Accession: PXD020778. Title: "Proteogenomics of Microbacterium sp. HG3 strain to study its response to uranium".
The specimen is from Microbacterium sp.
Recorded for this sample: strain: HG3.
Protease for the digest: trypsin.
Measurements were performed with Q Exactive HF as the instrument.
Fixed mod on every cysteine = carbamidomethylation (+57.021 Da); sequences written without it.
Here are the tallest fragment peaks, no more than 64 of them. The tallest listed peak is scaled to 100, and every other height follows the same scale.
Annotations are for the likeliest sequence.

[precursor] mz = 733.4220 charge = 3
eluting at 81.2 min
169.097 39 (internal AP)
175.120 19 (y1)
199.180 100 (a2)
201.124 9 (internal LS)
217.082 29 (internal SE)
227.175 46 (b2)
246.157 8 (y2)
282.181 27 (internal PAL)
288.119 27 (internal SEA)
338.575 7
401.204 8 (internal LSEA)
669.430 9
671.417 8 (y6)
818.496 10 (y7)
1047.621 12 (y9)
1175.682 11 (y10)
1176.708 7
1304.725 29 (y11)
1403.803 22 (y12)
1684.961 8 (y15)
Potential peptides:
1. LLSEAPALVEQTKFNVLVAR (confidence 99%)
PTMs: none
Chemical formula: C100H168N26O29